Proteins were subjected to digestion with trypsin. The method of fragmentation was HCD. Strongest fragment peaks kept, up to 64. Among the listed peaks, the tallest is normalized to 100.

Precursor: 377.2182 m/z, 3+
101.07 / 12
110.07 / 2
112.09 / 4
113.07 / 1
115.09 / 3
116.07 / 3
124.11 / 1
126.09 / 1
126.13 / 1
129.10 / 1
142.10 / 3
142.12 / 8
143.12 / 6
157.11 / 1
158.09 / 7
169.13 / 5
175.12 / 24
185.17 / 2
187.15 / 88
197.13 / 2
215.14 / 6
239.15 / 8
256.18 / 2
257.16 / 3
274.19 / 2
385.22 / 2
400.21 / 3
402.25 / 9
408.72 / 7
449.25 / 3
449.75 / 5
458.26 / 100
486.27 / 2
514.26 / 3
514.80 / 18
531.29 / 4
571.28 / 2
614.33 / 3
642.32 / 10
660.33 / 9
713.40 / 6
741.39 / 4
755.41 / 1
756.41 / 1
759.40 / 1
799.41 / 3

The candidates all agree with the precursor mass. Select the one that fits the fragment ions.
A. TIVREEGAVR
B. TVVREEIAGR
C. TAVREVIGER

Option: A; peptide: TIVREEGAVR. Looking at matched b and y ions, we get 9 for A, 3 for B and 2 for C.

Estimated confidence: 99%
Peaks accounted for:
mz,ion
175.12,y1
274.19,y2
402.25,y4
531.29,y5
660.33,y6
408.72,y7++
458.26,y8++
514.80,y9++
215.14,b2
157.11,y1-H2O
158.09,y1-NH3
256.18,y2-H2O
257.16,y2-NH3
385.22,y4-NH3
514.26,y5-NH3
642.32,y6-H2O
799.41,y7-NH3
400.21,y7-NH3++
449.25,y8-H2O++
449.75,y8-NH3++
197.13,b2-H2O
187.15,a2
112.09,imm(R-NH3)